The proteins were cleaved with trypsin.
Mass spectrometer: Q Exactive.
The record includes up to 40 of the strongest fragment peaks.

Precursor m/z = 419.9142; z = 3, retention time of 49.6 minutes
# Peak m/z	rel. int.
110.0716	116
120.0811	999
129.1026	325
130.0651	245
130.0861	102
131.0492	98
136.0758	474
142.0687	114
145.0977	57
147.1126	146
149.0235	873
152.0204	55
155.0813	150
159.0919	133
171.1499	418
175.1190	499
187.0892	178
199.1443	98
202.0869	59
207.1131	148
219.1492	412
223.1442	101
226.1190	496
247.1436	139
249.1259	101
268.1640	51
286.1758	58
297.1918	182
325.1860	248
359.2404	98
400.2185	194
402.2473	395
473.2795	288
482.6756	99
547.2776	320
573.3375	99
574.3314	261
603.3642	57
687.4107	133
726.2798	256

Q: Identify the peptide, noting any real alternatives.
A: VFPGAVLTAGAVR
Posterior probability: 0.99

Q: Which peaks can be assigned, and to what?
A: immonium F 120.0811, y1 175.1190, a2 219.1492, int PGA 226.1190, b2 247.1436, int LTA-H2O 268.1640, int LTA 286.1758, int PGAV 325.1860, y4 402.2473, y5 473.2795, y6 574.3314, y7 687.4107

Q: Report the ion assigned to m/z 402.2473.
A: m/z: 402.2473 | Ion: y4 | Description: the last 4 residues (GAVR), charge 1+

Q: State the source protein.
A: Nucleotide phosphorylase (FRAAL1255, Q0RRA4), residues 314 to 326.

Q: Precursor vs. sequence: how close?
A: The deviation from the calculated m/z of 419.9153 is -2.6 ppm.